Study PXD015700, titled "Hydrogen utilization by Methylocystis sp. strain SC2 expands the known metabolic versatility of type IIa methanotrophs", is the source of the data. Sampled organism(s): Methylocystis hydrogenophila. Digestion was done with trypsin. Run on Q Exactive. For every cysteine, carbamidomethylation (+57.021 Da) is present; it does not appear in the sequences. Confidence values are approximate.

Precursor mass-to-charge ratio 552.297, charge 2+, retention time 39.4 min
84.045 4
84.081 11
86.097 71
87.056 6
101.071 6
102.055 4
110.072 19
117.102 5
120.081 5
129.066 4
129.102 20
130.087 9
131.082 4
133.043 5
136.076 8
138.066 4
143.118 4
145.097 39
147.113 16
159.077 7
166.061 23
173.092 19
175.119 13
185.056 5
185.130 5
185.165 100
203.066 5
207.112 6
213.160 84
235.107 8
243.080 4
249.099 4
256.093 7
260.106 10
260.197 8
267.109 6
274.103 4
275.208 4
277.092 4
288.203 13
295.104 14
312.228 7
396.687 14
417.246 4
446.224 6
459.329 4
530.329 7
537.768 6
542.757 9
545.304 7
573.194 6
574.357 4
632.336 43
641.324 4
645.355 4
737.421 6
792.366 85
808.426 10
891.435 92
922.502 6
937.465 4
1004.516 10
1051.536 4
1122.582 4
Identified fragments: 175.119: y(1) +R, 288.203: y(2) +I, 417.246: y(3) +E, 545.304: y(4) +Q, 632.336: y(5) +S, 792.366: y(6) +C, 396.687: y(6)^2+, 891.435: y(7) +V, 446.224: y(7)^2+, 1004.516: y(8) +L, 213.160: b(2) +VL, 312.228: b(3) +V, 185.165: a(2), 260.106: internal VC, 84.045: imm(E-H2O), 86.097: imm(L/I), 101.071: imm(Q), 102.055: imm(E), 133.043: imm(C(cam))
Interpretation: VLVCSQEIR 0.99
Chemical formula: C46H82N14O15S
Calculated monoisotopic mass: 1102.5805 Da
Intensity explained: 61%
Cleavages seen: 8 of 8
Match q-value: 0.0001
Neutral mass: 1102.579 Da
Order not fixed by the main ion series: none
Likely interfering peptide: TADSASAENAYDALKK/3 at m/z 552.27, with 147.113: y(1), 173.092: b(2), 275.208: y(2), 459.329: y(4), 574.357: y(5), 737.421: y(6), 922.502: y(8), 1051.536: y(9), 1122.582: y(10)